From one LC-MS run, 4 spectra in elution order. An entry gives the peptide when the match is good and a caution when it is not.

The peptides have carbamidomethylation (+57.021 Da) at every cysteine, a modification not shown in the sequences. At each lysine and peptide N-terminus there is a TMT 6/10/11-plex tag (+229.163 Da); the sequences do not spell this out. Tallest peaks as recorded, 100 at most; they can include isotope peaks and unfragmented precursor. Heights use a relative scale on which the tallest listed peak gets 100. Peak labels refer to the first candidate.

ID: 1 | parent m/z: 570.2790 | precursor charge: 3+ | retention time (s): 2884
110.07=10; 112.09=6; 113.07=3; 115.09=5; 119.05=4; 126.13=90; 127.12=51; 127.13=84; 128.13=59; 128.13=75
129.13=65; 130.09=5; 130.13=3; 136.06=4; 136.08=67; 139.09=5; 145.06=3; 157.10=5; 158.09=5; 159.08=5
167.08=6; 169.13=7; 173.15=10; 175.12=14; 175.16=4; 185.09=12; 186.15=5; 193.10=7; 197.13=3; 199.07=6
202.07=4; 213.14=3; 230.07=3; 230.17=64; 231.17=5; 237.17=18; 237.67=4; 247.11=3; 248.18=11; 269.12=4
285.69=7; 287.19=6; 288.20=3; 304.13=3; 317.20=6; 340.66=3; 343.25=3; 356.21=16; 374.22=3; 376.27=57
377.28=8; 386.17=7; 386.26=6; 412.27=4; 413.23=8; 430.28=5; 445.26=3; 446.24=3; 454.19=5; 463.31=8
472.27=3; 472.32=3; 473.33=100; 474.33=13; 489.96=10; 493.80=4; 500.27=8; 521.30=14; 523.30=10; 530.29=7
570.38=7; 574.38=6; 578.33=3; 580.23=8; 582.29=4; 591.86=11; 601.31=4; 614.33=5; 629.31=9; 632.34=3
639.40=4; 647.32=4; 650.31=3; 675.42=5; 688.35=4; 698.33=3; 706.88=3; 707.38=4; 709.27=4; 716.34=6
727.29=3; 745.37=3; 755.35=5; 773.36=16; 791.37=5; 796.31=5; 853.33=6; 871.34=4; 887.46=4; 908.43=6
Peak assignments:
reporter ion: 126.13
reporter ion: 127.12
reporter ion: 127.13
reporter ion: 128.13
reporter ion: 128.13
reporter ion: 129.13
reporter ion: 130.13
Imm-Y: 136.08
internal-GS: 145.06
whole tag: 230.17
whole tag iso1: 231.17
y2^2: 237.17
y2^2 iso1: 237.67
b1: 287.19
b2-H3PO4: 356.21
y1: 376.27
y1 iso1: 377.28
b3-H3PO4: 413.23
b2: 454.19
y2: 473.33
y2 iso1: 474.33
b4-H3PO4: 500.27
y3: 574.38
b4-H2O: 580.23
b5-H3PO4: 629.31
y4: 675.42
b5-H2O: 709.27
b6-H3PO4: 716.34
b5: 727.29
b7-H3PO4: 773.36
b6-H2O: 796.31
b7-H2O: 853.33
b7: 871.34
Possible identities:
- GS[+79.9663]GSESGYTTPK | 0.98
Modified residues: phosphorylation on S2 | Intensity explained: 71% | Protein's organism: Homo sapiens | Residues the ladder does not order: G3-E5, S6-G7

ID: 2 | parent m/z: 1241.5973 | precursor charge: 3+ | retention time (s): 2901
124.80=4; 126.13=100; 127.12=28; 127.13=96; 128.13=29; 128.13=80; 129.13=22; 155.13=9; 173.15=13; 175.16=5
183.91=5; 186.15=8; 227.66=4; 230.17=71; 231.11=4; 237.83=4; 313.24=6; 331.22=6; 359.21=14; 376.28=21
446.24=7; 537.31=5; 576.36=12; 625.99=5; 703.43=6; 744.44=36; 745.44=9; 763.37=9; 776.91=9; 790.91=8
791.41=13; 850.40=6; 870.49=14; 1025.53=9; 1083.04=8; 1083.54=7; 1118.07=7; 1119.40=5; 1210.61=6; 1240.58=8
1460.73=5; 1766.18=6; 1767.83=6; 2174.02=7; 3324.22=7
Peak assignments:
reporter ion: 126.13
reporter ion: 127.12
reporter ion: 127.13
reporter ion: 128.13
reporter ion: 128.13
reporter ion: 129.13
whole tag: 230.17
a1: 331.22
b1: 359.21
y1: 376.28
b2: 446.24
y3: 576.36
y5: 744.44
y5 iso1: 745.44
b5: 763.37
b11^2: 790.91
b11^2 iso1: 791.41
b6: 850.40
y7-H3PO4: 870.49
Possible identities:
- ESSTESSQSAKPVSGQDTSGNTEGS[+79.9663]PAAEK at M+2 | 0.85
- anything else | 0.15
Modified residues: phosphorylation on S25 | Intensity explained: 78% | Protein's organism: Homo sapiens | Residues the ladder does not order: S3-E5, S7-K11, P12-S25, P26-A27, A28-E29

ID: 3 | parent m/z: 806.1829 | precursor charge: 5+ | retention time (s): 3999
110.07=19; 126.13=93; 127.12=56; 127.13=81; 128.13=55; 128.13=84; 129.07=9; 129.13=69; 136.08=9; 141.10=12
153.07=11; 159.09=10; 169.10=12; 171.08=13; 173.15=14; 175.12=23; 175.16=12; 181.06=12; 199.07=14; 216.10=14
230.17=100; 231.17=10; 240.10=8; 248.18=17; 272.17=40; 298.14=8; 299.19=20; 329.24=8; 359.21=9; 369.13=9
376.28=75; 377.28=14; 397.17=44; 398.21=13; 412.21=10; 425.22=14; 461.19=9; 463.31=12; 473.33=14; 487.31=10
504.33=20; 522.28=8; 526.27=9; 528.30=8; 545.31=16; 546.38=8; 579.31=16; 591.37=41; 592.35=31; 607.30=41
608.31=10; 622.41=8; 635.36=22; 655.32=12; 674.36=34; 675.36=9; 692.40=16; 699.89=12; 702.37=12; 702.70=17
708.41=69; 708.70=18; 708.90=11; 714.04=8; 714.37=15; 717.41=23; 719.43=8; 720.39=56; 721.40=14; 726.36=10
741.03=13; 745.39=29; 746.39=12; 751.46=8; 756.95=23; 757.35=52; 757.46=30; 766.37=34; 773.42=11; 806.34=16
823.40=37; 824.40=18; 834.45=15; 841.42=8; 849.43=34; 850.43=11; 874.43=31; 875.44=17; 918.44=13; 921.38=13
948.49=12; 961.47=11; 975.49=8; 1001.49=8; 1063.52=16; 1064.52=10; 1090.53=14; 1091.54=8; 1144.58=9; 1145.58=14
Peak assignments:
reporter ion: 126.13
reporter ion: 127.12
reporter ion: 127.13
reporter ion: 128.13
reporter ion: 128.13
reporter ion: 129.13
Imm-W: 159.09
y1: 175.12
whole tag: 230.17
whole tag iso1: 231.17
y2: 272.17
b1: 329.24
y4-H3PO4: 398.21
y8-H3PO4^2: 412.21
y8^2: 461.19
y5-H3PO4: 526.27
b3: 545.31
y6-H3PO4: 655.32
b4: 674.36
b4 iso1: 675.36
y7-H3PO4: 726.36
b5: 745.39
b5 iso1: 746.39
y8-H3PO4: 823.40
y8-H3PO4 iso1: 824.40
b6: 874.43
b6 iso1: 875.44
y8: 921.38
b7: 961.47
Possible identities:
- VSEEAESQQQWDTSKGEQVSQN[+0.9840]GLPAEQGS[+79.9663]PR at M+1 | 0.75
- VSEEAESQQQWDTSKGEQVSQNGLPAEQGS[+79.9663]PR at M+2 | 0.10
- anything else | 0.15
The extra dalton could be deamidation or an isotope peak.
Protein's organism: Homo sapiens

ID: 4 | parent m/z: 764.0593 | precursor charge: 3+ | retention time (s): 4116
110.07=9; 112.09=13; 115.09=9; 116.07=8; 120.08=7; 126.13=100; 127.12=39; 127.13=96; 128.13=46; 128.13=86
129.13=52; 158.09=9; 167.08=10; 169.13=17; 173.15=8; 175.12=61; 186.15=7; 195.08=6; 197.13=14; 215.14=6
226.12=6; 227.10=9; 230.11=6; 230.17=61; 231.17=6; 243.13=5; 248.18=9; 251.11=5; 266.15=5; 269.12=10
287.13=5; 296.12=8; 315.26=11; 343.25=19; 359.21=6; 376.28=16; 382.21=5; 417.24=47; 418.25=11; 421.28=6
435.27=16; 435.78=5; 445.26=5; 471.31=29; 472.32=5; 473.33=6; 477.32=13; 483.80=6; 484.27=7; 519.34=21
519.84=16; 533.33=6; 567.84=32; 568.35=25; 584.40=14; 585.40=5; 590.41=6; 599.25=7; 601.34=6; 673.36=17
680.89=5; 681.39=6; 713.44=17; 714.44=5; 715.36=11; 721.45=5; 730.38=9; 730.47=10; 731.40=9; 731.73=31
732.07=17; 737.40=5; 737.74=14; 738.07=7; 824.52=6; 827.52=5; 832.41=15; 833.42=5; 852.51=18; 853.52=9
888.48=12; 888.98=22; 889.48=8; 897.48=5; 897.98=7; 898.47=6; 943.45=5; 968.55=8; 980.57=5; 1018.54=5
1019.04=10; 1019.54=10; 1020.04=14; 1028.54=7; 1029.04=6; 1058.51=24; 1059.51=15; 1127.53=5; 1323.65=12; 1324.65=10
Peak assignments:
Imm-R-NH3: 112.09
reporter ion: 126.13
reporter ion: 127.12
reporter ion: 127.13
reporter ion: 128.13
reporter ion: 128.13
reporter ion: 129.13
y1-NH3: 158.09
y1: 175.12
whole tag: 230.17
whole tag iso1: 231.17
y2-NH3: 287.13
a1: 315.26
b1: 343.25
y3: 417.24
y3 iso1: 418.25
b5^2: 435.27
b5^2 iso1: 435.78
b2: 471.31
b2 iso1: 472.32
b6^2: 483.80
b7^2: 533.33
b8-H2O^2: 567.84
b8-H2O^2 iso1: 568.35
b3: 584.40
b3 iso1: 585.40
b10-H2O^2: 680.89
b10-H2O^2 iso1: 681.39
b4: 713.44
b4 iso1: 714.44
precursor-H3PO4^3: 731.40
b5-NH3: 852.51
b5-NH3 iso1: 853.52
b14-H3PO4^2: 888.48
b14-H3PO4^2 iso1: 888.98
b14-H3PO4^2 iso2: 889.48
y8-H3PO4: 943.45
y10-H3PO4: 1127.53
y12-H3PO4: 1323.65
y12-H3PO4 iso1: 1324.65
Possible identities:
- LQLERPVSPET[+79.9663]QADLQ[+0.9840]R | 0.90
Modified residues: phosphorylation on T11 and deamidation on Q16 | Intensity explained: 63% | Protein's organism: Homo sapiens | Residues the ladder does not order: S8-D14, L15-Q16

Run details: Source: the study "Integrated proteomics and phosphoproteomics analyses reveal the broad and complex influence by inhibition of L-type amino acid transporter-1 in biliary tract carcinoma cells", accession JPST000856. The origin of the sample is Homo sapiens. Sample details: strain: HuCCT1; material: biliary tract cancer cells; extract: IMAC phosphopeptide enrichment. Digestion enzyme: trypsin. Recorded on Q Exactive.